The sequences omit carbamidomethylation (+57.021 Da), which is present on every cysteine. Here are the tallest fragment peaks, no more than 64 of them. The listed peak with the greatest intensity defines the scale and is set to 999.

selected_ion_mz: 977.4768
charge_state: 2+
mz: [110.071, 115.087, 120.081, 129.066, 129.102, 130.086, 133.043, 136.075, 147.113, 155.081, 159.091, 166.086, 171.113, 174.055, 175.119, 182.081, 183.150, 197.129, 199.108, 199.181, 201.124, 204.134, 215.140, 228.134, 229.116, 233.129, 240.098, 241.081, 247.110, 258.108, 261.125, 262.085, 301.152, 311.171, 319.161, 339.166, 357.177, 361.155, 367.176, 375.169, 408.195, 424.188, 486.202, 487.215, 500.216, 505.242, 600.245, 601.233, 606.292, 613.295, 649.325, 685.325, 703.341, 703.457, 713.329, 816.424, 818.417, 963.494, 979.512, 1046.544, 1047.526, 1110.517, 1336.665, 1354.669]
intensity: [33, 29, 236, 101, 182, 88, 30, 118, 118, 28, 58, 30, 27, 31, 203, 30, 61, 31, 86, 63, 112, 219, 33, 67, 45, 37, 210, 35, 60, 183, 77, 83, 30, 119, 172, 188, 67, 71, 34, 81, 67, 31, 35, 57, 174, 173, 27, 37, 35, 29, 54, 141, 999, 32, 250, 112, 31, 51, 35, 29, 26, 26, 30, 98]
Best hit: EQVM[Oxidation]NLLM[Oxidation]FLPTWDGK
Match confidence: secure
Other possibilities: -
Calculated mass: 1952.9376 Da
Precursor neutral mass: 1952.939 Da
Order not fixed by the main ion series: E1-Q2, M4-M8
Peak identities: 703.341: y6, 713.329: b6-H2O, 120.081: immonium F, 204.134: y2, 240.098: b2-H2O, 339.166: b3-H2O, 258.108: b2, 129.102: y1-H2O, 500.216: internal-PTWD, 505.242: y4, 319.161: y3, 685.325: y6-H2O, 147.113: y1, 816.424: y7, 130.086: y1-NH3, 199.108: internal-PT, 262.085: internal-M[Oxidation]N, 375.169: internal-QVM[Oxidation], 261.125: internal-LM[Oxidation], 361.155: internal-VM[Oxidation]N, 408.195: internal-LM[Oxidation]F, 228.134: internal-QV, 357.177: b3, 247.110: internal-VM[Oxidation], 159.091: immonium W, 963.494: y8, 601.233: b5-NH3, 241.081: b2-NH3, 606.292: y5, 486.202: b4-H2O, 301.152: y3-H2O, 171.113: internal-PT-CO, 600.245: b5-H2O

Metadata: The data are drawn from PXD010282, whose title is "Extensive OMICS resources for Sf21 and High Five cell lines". Organisms in this study: Spodoptera frugiperda and Trichoplusia ni. Digestion protease: trypsin. These are deconvoluted peaks, so an ion of higher charge, the precursor included, can appear at its 1+ m/z.